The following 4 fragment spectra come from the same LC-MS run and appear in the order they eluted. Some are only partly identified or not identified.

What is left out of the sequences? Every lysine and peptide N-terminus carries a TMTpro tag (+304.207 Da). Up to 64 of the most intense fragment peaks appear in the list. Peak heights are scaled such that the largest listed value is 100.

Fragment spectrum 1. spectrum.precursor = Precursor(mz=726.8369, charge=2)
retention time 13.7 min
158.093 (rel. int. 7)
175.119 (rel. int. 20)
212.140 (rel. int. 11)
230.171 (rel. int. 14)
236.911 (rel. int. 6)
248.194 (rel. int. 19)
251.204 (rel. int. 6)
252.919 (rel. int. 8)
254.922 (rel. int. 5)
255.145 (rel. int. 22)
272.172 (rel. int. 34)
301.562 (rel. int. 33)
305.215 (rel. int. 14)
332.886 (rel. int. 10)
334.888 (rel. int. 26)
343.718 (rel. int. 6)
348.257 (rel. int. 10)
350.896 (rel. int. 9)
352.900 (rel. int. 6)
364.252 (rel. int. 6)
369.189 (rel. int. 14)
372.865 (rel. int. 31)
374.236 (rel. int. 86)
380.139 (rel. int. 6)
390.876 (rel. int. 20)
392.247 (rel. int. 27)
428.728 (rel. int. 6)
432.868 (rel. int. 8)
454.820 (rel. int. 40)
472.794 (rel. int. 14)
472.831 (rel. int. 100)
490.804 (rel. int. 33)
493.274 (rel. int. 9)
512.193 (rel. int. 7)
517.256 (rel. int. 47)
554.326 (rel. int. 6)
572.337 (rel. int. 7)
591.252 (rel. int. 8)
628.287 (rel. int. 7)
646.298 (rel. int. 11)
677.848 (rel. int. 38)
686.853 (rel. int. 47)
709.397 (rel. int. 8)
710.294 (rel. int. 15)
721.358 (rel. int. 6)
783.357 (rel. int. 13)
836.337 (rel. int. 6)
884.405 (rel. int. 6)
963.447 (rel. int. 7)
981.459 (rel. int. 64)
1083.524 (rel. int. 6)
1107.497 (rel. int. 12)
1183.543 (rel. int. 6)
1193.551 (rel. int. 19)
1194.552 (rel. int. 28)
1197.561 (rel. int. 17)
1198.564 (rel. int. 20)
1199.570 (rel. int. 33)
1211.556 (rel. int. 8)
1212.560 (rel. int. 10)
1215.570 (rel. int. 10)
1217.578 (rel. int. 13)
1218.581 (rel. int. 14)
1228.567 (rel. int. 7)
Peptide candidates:
1. S(ph)PTHEMNPR, firm
Molecular formula: C51[13C]7H95N16[15N]2O21PS
Error: +2.7 ppm
Bonds covered: 7 of 8
Measured neutral mass: 1451.659 Da
Stretches of unproven order: M6-N7
Explained peaks:
158.093 (rel. int. 7) <y1-NH3>
175.119 (rel. int. 20) <y1>
212.140 (rel. int. 11) <unknown>
230.171 (rel. int. 14) <unknown>
236.911 (rel. int. 6) <unknown>
248.194 (rel. int. 19) <unknown>
251.204 (rel. int. 6) <unknown>
252.919 (rel. int. 8) <unknown>
254.922 (rel. int. 5) <unknown>
255.145 (rel. int. 22) <y2-NH3>
272.172 (rel. int. 34) <y2>
301.562 (rel. int. 33) <unknown>
305.215 (rel. int. 14) <intact tag>
332.886 (rel. int. 10) <unknown>
334.888 (rel. int. 26) <unknown>
343.718 (rel. int. 6) <unknown>
348.257 (rel. int. 10) <unknown>
350.896 (rel. int. 9) <unknown>
352.900 (rel. int. 6) <unknown>
364.252 (rel. int. 6) <unknown>
369.189 (rel. int. 14) <y3-NH3>
372.865 (rel. int. 31) <unknown>
374.236 (rel. int. 86) <unknown>
380.139 (rel. int. 6) <unknown>
390.876 (rel. int. 20) <unknown>
392.247 (rel. int. 27) <unknown>
428.728 (rel. int. 6) <unknown>
432.868 (rel. int. 8) <unknown>
454.820 (rel. int. 40) <unknown>
472.794 (rel. int. 14) <unknown>
472.831 (rel. int. 100) <unknown>
490.804 (rel. int. 33) <unknown>
493.274 (rel. int. 9) <unknown>
512.193 (rel. int. 7) <HEMN internal>
517.256 (rel. int. 47) <y4>
554.326 (rel. int. 6) <unknown>
572.337 (rel. int. 7) <b3-H3PO4>
591.252 (rel. int. 8) <b7(2+)>
628.287 (rel. int. 7) <y5-H2O>
646.298 (rel. int. 11) <y5>
677.848 (rel. int. 38) <prec-H3PO4(2+)>
686.853 (rel. int. 47) <unknown>
709.397 (rel. int. 8) <b4-H3PO4>
710.294 (rel. int. 15) <PTHEMN internal>
721.358 (rel. int. 6) <unknown>
783.357 (rel. int. 13) <y6>
836.337 (rel. int. 6) <unknown>
884.405 (rel. int. 6) <y7>
963.447 (rel. int. 7) <y8-H2O>
981.459 (rel. int. 64) <y8>
1083.524 (rel. int. 6) <b7-H3PO4>
1107.497 (rel. int. 12) <unknown>
1183.543 (rel. int. 6) <unknown>
1193.551 (rel. int. 19) <unknown>
1194.552 (rel. int. 28) <unknown>
1197.561 (rel. int. 17) <unknown>
1198.564 (rel. int. 20) <unknown>
1199.570 (rel. int. 33) <unknown>
1211.556 (rel. int. 8) <unknown>
1212.560 (rel. int. 10) <unknown>
1215.570 (rel. int. 10) <unknown>
1217.578 (rel. int. 13) <unknown>
1218.581 (rel. int. 14) <unknown>
1228.567 (rel. int. 7) <unknown>

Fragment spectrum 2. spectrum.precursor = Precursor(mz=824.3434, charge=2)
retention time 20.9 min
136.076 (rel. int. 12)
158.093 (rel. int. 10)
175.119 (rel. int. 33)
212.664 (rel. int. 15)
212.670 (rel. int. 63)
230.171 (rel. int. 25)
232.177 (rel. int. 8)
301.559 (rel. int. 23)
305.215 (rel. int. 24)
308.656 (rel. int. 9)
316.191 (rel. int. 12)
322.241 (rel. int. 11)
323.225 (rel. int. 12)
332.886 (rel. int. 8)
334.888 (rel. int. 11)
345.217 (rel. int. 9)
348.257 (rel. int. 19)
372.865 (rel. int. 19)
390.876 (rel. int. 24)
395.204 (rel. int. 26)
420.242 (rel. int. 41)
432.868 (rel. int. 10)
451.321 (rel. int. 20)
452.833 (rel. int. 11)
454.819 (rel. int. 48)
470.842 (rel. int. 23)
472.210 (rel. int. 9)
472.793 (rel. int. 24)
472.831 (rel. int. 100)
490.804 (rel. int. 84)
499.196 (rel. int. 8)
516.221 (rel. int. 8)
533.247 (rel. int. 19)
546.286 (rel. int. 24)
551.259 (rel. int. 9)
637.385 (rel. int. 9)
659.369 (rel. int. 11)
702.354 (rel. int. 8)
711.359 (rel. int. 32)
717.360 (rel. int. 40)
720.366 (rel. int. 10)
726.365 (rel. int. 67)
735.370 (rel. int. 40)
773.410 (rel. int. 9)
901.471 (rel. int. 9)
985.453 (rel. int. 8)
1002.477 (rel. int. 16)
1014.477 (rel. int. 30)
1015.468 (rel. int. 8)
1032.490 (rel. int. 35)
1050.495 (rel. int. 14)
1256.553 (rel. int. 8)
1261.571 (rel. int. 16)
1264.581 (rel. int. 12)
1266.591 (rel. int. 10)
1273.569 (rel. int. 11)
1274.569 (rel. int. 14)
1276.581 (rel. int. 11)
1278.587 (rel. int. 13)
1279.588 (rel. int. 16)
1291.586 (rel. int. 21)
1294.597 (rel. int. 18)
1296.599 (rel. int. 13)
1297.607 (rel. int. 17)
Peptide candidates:
1. DGS(ph)LNQSS(ph)GYR, tentative
2. DGS(ph)LNQS(ph)SGYR, speculative
Localization is not certain.
Measured neutral mass: 1646.672 Da
Explained peaks for the first candidate:
136.076 (rel. int. 12) <Imm-Y>
158.093 (rel. int. 10) <y1-NH3>
175.119 (rel. int. 33) <y1>
212.664 (rel. int. 15) <unknown>
212.670 (rel. int. 63) <unknown>
230.171 (rel. int. 25) <unknown>
232.177 (rel. int. 8) <unknown>
301.559 (rel. int. 23) <unknown>
305.215 (rel. int. 24) <intact tag>
308.656 (rel. int. 9) <unknown>
316.191 (rel. int. 12) <unknown>
322.241 (rel. int. 11) <unknown>
323.225 (rel. int. 12) <unknown>
332.886 (rel. int. 8) <unknown>
334.888 (rel. int. 11) <unknown>
345.217 (rel. int. 9) <unknown>
348.257 (rel. int. 19) <unknown>
372.865 (rel. int. 19) <unknown>
390.876 (rel. int. 24) <unknown>
395.204 (rel. int. 26) <y3>
420.242 (rel. int. 41) <b1>
432.868 (rel. int. 10) <unknown>
451.321 (rel. int. 20) <unknown>
452.833 (rel. int. 11) <unknown>
454.819 (rel. int. 48) <unknown>
470.842 (rel. int. 23) <unknown>
472.210 (rel. int. 9) <unknown>
472.793 (rel. int. 24) <unknown>
472.831 (rel. int. 100) <unknown>
490.804 (rel. int. 84) <unknown>
499.196 (rel. int. 8) <unknown>
516.221 (rel. int. 8) <unknown>
533.247 (rel. int. 19) <unknown>
546.286 (rel. int. 24) <b3-H3PO4>
551.259 (rel. int. 9) <y5-H3PO4>
637.385 (rel. int. 9) <unknown>
659.369 (rel. int. 11) <b4-H3PO4>
702.354 (rel. int. 8) <unknown>
711.359 (rel. int. 32) <unknown>
717.360 (rel. int. 40) <unknown>
720.366 (rel. int. 10) <unknown>
726.365 (rel. int. 67) <unknown>
735.370 (rel. int. 40) <unknown>
773.410 (rel. int. 9) <b5-H3PO4>
901.471 (rel. int. 9) <b6-H3PO4>
985.453 (rel. int. 8) <unknown>
1002.477 (rel. int. 16) <unknown>
1014.477 (rel. int. 30) <unknown>
1015.468 (rel. int. 8) <unknown>
1032.490 (rel. int. 35) <unknown>
1050.495 (rel. int. 14) <unknown>
1256.553 (rel. int. 8) <unknown>
1261.571 (rel. int. 16) <unknown>
1264.581 (rel. int. 12) <unknown>
1266.591 (rel. int. 10) <unknown>
1273.569 (rel. int. 11) <unknown>
1274.569 (rel. int. 14) <unknown>
1276.581 (rel. int. 11) <unknown>
1278.587 (rel. int. 13) <unknown>
1279.588 (rel. int. 16) <unknown>
1291.586 (rel. int. 21) <unknown>
1294.597 (rel. int. 18) <unknown>
1296.599 (rel. int. 13) <unknown>
1297.607 (rel. int. 17) <unknown>

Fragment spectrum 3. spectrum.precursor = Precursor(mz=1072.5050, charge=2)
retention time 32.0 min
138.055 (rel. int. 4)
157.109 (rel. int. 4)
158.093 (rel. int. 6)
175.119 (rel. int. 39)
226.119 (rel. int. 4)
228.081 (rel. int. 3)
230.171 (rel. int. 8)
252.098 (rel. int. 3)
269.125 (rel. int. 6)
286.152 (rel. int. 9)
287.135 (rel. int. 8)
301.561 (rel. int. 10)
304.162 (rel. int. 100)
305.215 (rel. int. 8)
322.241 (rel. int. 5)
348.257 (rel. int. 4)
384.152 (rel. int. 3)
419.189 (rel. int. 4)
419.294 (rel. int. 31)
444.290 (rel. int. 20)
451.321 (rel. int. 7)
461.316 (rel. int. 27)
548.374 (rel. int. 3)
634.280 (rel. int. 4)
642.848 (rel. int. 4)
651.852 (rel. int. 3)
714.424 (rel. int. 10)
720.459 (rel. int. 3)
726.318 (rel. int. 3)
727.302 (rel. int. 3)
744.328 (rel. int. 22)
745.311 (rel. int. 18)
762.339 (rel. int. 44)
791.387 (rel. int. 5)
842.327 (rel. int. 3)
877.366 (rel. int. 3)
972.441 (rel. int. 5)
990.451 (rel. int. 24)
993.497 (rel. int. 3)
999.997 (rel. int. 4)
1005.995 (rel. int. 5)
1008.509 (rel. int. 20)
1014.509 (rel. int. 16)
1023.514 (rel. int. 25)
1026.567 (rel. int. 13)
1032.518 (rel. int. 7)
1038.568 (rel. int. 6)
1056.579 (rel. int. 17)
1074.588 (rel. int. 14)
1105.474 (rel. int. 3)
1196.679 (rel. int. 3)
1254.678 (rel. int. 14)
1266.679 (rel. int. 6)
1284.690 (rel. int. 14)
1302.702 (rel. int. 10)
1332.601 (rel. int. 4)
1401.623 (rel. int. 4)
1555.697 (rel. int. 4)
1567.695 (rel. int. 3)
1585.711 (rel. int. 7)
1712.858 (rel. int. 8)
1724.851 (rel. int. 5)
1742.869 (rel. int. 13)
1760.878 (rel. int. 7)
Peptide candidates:
1. RPSS(ph)LNDLDQSQDER, good
2. RPS(ph)SLNDLDQSQDER, speculative
Localization is not certain.
Molecular formula: C77[13C]7H140N25[15N]2O36P
Error: +4.1 ppm
Bonds covered: 10 of 14
Measured neutral mass: 2142.995 Da
Stretches of unproven order: P2-S4, L5-N6, S11-Q12
Explained peaks for the first candidate:
138.055 (rel. int. 4) <unknown>
157.109 (rel. int. 4) <y1-H2O>
158.093 (rel. int. 6) <y1-NH3>
175.119 (rel. int. 39) <y1>
226.119 (rel. int. 4) <unknown>
228.081 (rel. int. 3) <unknown>
230.171 (rel. int. 8) <unknown>
252.098 (rel. int. 3) <unknown>
269.125 (rel. int. 6) <unknown>
286.152 (rel. int. 9) <y2-H2O>
287.135 (rel. int. 8) <y2-NH3>
301.561 (rel. int. 10) <unknown>
304.162 (rel. int. 100) <y2>
305.215 (rel. int. 8) <intact tag>
322.241 (rel. int. 5) <unknown>
348.257 (rel. int. 4) <unknown>
384.152 (rel. int. 3) <unknown>
419.189 (rel. int. 4) <y3>
419.294 (rel. int. 31) <unknown>
444.290 (rel. int. 20) <unknown>
451.321 (rel. int. 7) <unknown>
461.316 (rel. int. 27) <b1>
548.374 (rel. int. 3) <unknown>
634.280 (rel. int. 4) <y5>
642.848 (rel. int. 4) <b9-H3PO4(2+)>
651.852 (rel. int. 3) <unknown>
714.424 (rel. int. 10) <b4-H3PO4>
720.459 (rel. int. 3) <unknown>
726.318 (rel. int. 3) <unknown>
727.302 (rel. int. 3) <unknown>
744.328 (rel. int. 22) <y6-H2O>
745.311 (rel. int. 18) <y6-NH3>
762.339 (rel. int. 44) <y6>
791.387 (rel. int. 5) <unknown>
842.327 (rel. int. 3) <unknown>
877.366 (rel. int. 3) <y7>
972.441 (rel. int. 5) <y8-H2O>
990.451 (rel. int. 24) <y8>
993.497 (rel. int. 3) <unknown>
999.997 (rel. int. 4) <unknown>
1005.995 (rel. int. 5) <unknown>
1008.509 (rel. int. 20) <unknown>
1014.509 (rel. int. 16) <unknown>
1023.514 (rel. int. 25) <prec-H3PO4(2+)>
1026.567 (rel. int. 13) <unknown>
1032.518 (rel. int. 7) <unknown>
1038.568 (rel. int. 6) <unknown>
1056.579 (rel. int. 17) <b7-H3PO4>
1074.588 (rel. int. 14) <unknown>
1105.474 (rel. int. 3) <y9>
1196.679 (rel. int. 3) <unknown>
1254.678 (rel. int. 14) <unknown>
1266.679 (rel. int. 6) <unknown>
1284.690 (rel. int. 14) <b9-H3PO4>
1302.702 (rel. int. 10) <unknown>
1332.601 (rel. int. 4) <y11>
1401.623 (rel. int. 4) <y12-H3PO4>
1555.697 (rel. int. 4) <unknown>
1567.695 (rel. int. 3) <unknown>
1585.711 (rel. int. 7) <y14-H3PO4>
1712.858 (rel. int. 8) <unknown>
1724.851 (rel. int. 5) <unknown>
1742.869 (rel. int. 13) <b13-H3PO4>
1760.878 (rel. int. 7) <unknown>

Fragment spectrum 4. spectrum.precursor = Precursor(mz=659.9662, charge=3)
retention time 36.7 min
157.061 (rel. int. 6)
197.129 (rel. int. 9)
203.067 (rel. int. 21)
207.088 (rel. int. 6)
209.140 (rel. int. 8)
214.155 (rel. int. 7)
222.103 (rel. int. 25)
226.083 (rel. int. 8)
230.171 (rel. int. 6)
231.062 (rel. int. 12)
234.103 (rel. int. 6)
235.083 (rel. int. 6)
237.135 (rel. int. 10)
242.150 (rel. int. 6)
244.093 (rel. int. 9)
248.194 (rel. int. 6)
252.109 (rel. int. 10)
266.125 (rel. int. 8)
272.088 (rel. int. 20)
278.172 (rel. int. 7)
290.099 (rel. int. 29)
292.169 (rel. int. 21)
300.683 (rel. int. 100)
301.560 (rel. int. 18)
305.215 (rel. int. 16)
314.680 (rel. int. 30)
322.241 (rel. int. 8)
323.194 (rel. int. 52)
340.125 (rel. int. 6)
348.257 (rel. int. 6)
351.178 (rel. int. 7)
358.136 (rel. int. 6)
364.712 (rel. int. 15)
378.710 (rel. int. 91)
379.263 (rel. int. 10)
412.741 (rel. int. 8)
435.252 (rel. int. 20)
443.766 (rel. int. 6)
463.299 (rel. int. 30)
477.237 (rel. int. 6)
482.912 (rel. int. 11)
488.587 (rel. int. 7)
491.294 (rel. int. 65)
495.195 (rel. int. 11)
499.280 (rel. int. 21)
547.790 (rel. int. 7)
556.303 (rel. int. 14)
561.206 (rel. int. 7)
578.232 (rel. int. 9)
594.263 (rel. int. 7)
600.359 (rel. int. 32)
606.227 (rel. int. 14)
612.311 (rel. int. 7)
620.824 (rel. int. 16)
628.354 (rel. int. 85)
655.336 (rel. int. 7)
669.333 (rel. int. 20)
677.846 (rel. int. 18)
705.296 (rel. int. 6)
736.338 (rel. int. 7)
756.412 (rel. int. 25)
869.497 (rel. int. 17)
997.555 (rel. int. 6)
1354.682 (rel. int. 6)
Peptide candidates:
1. WHQLQNENHVSS(ph)D, fair
2. WHQLQNENHVS(ph)SD, speculative
Localization is not certain.
Measured neutral mass: 1976.877 Da
Explained peaks for the first candidate:
157.061 (rel. int. 6) <unknown>
197.129 (rel. int. 9) <unknown>
203.067 (rel. int. 21) <y2-H3PO4>
207.088 (rel. int. 6) <unknown>
209.140 (rel. int. 8) <HV-CO internal>
214.155 (rel. int. 7) <QL-CO internal>
222.103 (rel. int. 25) <unknown>
226.083 (rel. int. 8) <NE-H2O internal>
230.171 (rel. int. 6) <unknown>
231.062 (rel. int. 12) <unknown>
234.103 (rel. int. 6) <unknown>
235.083 (rel. int. 6) <unknown>
237.135 (rel. int. 10) <HV internal>
242.150 (rel. int. 6) <QL internal>
244.093 (rel. int. 9) <NE internal>
248.194 (rel. int. 6) <unknown>
252.109 (rel. int. 10) <NH internal>
266.125 (rel. int. 8) <HQ internal>
272.088 (rel. int. 20) <unknown>
278.172 (rel. int. 7) <unknown>
290.099 (rel. int. 29) <y3-H3PO4>
292.169 (rel. int. 21) <unknown>
300.683 (rel. int. 100) <unknown>
301.560 (rel. int. 18) <unknown>
305.215 (rel. int. 16) <intact tag>
314.680 (rel. int. 30) <b2(2+)>
322.241 (rel. int. 8) <unknown>
323.194 (rel. int. 52) <unknown>
340.125 (rel. int. 6) <NEN-H2O internal>
348.257 (rel. int. 6) <unknown>
351.178 (rel. int. 7) <NHV internal>
358.136 (rel. int. 6) <NEN internal>
364.712 (rel. int. 15) <unknown>
378.710 (rel. int. 91) <b3(2+)>
379.263 (rel. int. 10) <unknown>
412.741 (rel. int. 8) <unknown>
435.252 (rel. int. 20) <b4(2+)>
443.766 (rel. int. 6) <unknown>
463.299 (rel. int. 30) <a1>
477.237 (rel. int. 6) <unknown>
482.912 (rel. int. 11) <unknown>
488.587 (rel. int. 7) <unknown>
491.294 (rel. int. 65) <b1>
495.195 (rel. int. 11) <NENH internal>
499.280 (rel. int. 21) <b5(2+)>
547.790 (rel. int. 7) <b6-NH3(2+)>
556.303 (rel. int. 14) <b6(2+)>
561.206 (rel. int. 7) <unknown>
578.232 (rel. int. 9) <unknown>
594.263 (rel. int. 7) <unknown>
600.359 (rel. int. 32) <a2>
606.227 (rel. int. 14) <unknown>
612.311 (rel. int. 7) <b7-NH3(2+)>
620.824 (rel. int. 16) <b7(2+)>
628.354 (rel. int. 85) <b2>
655.336 (rel. int. 7) <unknown>
669.333 (rel. int. 20) <b8-NH3(2+)>
677.846 (rel. int. 18) <b8(2+)>
705.296 (rel. int. 6) <unknown>
736.338 (rel. int. 7) <unknown>
756.412 (rel. int. 25) <b3>
869.497 (rel. int. 17) <b4>
997.555 (rel. int. 6) <b5>
1354.682 (rel. int. 6) <b8>

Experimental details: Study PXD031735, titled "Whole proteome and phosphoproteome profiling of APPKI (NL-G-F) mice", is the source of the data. Organism: Mus musculus. The sample: material: brain. Enzymatic digestion was performed using trypsin. MS instrument: Q Exactive HF | fragmentation: HCD.